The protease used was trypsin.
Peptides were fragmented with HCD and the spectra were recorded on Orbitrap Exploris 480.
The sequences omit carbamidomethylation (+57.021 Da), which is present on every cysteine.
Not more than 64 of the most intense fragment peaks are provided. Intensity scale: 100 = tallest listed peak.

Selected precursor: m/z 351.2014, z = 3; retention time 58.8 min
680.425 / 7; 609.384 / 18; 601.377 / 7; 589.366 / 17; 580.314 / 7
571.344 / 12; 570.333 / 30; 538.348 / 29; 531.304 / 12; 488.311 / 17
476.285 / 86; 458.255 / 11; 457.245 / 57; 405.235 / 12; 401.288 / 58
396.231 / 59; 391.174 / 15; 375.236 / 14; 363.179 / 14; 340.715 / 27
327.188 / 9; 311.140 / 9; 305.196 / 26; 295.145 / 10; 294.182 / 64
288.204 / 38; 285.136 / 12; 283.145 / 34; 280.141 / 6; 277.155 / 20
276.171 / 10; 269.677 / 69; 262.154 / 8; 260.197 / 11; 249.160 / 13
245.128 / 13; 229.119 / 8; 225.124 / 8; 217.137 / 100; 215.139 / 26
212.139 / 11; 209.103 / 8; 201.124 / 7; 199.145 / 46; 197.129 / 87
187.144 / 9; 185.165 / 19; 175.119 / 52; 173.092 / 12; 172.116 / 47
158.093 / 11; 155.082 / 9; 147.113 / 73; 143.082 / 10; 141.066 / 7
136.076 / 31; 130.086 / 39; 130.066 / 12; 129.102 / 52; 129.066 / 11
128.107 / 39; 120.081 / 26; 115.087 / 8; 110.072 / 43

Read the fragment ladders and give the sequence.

Taking the precursor at m/z 351.2014 with its charge of 3+, we get a neutral mass of 1050.582 Da.

y-ion ladder, read starting at the C-terminus, from H2O plus a proton (19.018):
y1 175.119: +156.101 = R
y2 288.204: +113.085 = L/I
y3 401.288: +113.084 = L/I
y4 538.348: +137.060 = H
y5 609.384: +71.036 = A
y6 680.425: +71.041 = A
Subtract the last y ion from the whole peptide (MH+): 371.16 = a stretch of undetermined residues

What the steps support is <gap 371.16>AAHLLR; they leave the rest open. Each L may be isoleucine.

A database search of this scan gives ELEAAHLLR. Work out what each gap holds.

- ELE: calculated 371.169, observed 371.16
The whole peptide comes to 1050.582 Da, against 1050.582 measured.

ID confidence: 0.99
Assignments: H immonium (110.072), y1-NH3+ (158.093), y1+ (175.119), a2+ (215.139), b2-H2O+ (225.124), y4++ (269.677), int. AAH (280.141), y2+ (288.204), y5++ (305.196), y6++ (340.715), y7-H2O++ (396.231), y3+ (401.288), y7++ (405.235), y4+ (538.348), y5+ (609.384), y6+ (680.425)